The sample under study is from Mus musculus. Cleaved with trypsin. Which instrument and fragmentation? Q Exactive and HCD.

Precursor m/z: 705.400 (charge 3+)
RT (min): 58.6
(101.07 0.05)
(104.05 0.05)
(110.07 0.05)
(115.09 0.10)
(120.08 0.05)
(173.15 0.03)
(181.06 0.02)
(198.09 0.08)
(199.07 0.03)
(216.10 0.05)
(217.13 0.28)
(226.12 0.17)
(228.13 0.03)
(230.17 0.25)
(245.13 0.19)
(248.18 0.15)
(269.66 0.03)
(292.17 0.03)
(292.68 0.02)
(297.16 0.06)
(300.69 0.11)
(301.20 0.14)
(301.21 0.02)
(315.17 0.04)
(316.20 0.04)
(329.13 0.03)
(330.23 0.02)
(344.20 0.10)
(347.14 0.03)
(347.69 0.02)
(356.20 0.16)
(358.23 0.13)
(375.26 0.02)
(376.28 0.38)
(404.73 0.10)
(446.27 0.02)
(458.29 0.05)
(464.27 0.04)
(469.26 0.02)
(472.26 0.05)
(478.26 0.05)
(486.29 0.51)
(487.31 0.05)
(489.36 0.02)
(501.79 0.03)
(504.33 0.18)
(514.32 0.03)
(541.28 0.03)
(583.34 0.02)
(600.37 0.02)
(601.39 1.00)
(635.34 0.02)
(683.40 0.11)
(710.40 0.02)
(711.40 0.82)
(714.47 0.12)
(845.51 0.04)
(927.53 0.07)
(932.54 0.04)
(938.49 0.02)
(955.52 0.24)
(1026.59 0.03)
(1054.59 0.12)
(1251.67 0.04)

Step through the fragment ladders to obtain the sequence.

The precursor at m/z 705.400 with charge 3+ has a neutral mass of 2113.178 Da.

Take water plus a proton (19.018) as the start and read the y series from the C-terminus:
y1 376.28: +357.26 = K(+229.16)
y2 504.33: +128.05 = Q
y3 601.39: +97.06 = P
y4 714.47: +113.08 = L/I
y5 845.51: +131.04 = M
y6 932.54: +87.03 = S
How far from the last y ion to MH+? 1181.65 = residues not identified by this step

b series, reading in from the N-terminus, initial value a proton (1.007):
b1 358.23: +357.22 = Q with the terminal +229.16
b2 486.29: +128.06 = Q
b3 583.34: +97.05 = P
b4 711.40: +128.06 = Q
b6 955.52: +244.12 = a gap that could be F + P, or L/I + M
b7 1054.59: +99.07 = V

The complement of y 932.54 lies 128.06 from b 1054.59: Q

Together the steps give (tmt)-QQPQ<gap 244.12>VQSMLPQK(tmt), with each open stretch written as its mass. Read L as L or I.

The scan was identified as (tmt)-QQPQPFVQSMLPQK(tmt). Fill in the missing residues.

244.12 Da is PF, whose residues add up to 244.121.
Its calculated mass is 2113.176 Da, and the precursor gives 2113.178.

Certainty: very high
Assigned peaks: 376.28 [y1+ +K(tmt)]; 504.33 [y2+ +Q]; 601.39 [y3+ +P]; 301.20 [y3++]; 714.47 [y4+ +L]; 845.51 [y5+ +M]; 932.54 [y6+ +S]; 358.23 [b1+ +(tmt)-Q]; 486.29 [b2+ +Q]; 583.34 [b3+ +P]; 711.40 [b4+ +Q]; 955.52 [b6+ +PF]; 1054.59 [b7+ +V]; 487.31 [y2-NH3+]; 292.68 [y3-NH3++]; 469.26 [b2-NH3+]; 938.49 [b6-NH3+]; 1251.67 [b9-H2O+]; 330.23 [a1+]; 458.29 [a2+]; 683.40 [a4+]; 927.53 [a6+]; 1026.59 [a7+]; 198.09 [QS-H2O internal]; 216.10 [QS internal]; 217.13 [PF-CO internal]; 226.12 [QP internal]; 228.13 [VQ internal]; 245.13 [PF internal]; 297.16 [VQS-H2O internal]; 315.17 [VQS internal]; 329.13 [QSM-H2O internal]; 344.20 [PFV internal]; 347.14 [QSM internal]; 472.26 [QPFV internal]; 101.07 [Q immonium]; 104.05 [M immonium]; 120.08 [F immonium]; 230.17 [intact tag]